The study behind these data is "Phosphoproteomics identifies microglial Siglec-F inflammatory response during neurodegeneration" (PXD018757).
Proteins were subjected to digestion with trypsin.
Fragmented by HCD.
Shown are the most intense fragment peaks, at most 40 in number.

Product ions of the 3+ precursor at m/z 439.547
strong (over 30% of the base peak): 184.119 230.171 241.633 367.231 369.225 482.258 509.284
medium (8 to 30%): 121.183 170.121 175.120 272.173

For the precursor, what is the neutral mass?
1315.619 Da, i.e. (m/z − 1.00728) × 3.

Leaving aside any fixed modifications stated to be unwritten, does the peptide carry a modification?
Yes, as follows: a TMT 6/10/11-plex tag on the N-terminus and phosphorylation on S6.

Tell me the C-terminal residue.
Arginine (R).

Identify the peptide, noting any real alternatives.
[TMT6plex]-HDLDAS[Phospho]PPR
P(correct): 0.99

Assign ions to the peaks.
y1 = 175.12 | b1²⁺ = 184.12 | cleaved tag = 230.17 | b2²⁺ = 241.63 | y2 = 272.17 | b1 = 367.23 | y3 = 369.23 | b2 = 482.26 | y5-H3PO4 = 509.28